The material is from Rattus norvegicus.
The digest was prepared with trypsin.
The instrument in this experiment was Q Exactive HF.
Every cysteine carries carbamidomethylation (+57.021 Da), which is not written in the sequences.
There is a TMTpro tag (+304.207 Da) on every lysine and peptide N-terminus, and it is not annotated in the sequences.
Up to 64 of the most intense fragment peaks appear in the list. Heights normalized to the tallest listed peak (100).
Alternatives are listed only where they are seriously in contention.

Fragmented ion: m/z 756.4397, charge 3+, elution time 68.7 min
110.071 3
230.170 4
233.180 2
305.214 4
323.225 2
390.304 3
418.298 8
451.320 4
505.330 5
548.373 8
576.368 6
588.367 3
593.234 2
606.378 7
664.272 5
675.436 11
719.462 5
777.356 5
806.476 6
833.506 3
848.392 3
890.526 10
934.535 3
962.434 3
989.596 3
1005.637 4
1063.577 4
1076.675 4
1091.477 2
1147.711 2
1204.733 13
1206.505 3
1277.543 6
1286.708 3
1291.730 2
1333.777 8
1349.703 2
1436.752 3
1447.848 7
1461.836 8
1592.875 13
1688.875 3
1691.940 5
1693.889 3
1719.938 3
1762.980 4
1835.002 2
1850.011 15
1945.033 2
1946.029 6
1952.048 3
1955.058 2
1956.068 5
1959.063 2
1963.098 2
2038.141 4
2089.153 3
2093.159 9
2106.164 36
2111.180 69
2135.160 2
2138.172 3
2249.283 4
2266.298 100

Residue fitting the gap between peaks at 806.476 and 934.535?
Measured gap 128.059 versus residue mass 128.059: a match to glutamine (Q).

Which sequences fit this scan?
ISAVMQEGAASLTRPK (very high)

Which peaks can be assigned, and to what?
mz,ion
1850.011,y15
1592.875,y12
1204.733,y9
675.436,b4
1333.777,y10
548.373,y2
1461.836,y11
418.298,b1
576.368,b3
806.476,b5
505.330,b2
1691.940,y13
1076.675,y7
305.214,intact tag
1005.637,y6
451.320,y1
1063.577,b7
1762.980,y14
934.535,b6
390.304,a1
1719.938,b14
1349.703,b11
1147.711,y8

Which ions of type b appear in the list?
b1, b2, b3, b4, b5, b6, b7, b11 and b14.

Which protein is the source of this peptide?
Rho GTPase activating protein 32 (Arhgap32, A0ABK0LN08), residues 596 to 611.